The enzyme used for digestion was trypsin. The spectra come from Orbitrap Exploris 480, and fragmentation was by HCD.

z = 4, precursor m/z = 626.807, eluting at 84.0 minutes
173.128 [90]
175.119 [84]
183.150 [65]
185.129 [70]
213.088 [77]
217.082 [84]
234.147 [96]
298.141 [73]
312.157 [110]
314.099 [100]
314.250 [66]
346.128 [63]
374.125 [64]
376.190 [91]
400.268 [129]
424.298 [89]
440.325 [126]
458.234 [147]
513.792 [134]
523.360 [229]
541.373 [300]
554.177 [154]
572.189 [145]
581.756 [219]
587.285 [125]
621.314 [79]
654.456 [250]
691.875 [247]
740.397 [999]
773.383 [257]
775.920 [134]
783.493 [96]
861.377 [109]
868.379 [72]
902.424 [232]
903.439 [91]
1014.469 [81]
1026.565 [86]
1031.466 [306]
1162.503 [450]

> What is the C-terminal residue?
K = lysine.

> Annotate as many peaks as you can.
1162.503 -> y10 | 1031.466 -> y9 | 541.373 -> b5 | 773.383 -> y7 | 654.456 -> b6 | 902.424 -> y8 | 523.360 -> b5-H2O | 581.756 -> y10++ | 458.234 -> y4 | 440.325 -> b4 | 587.285 -> y5 | 861.377 -> y15++ | 234.147 -> y2 | 783.493 -> b7 | 217.082 -> internal DT | 346.128 -> internal EES

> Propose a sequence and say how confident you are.
KVLVTIEEDDTVMEESVESHSK
Match confidence: very high, 99%

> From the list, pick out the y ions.
y2, y4, y5, y7, y8, y9, y10 and y15.

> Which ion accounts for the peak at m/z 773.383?
mz=773.383; ion=y7; description=the last 7 residues (SVESHSK), charge 1+

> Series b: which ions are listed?
b4, b5, b6 and b7.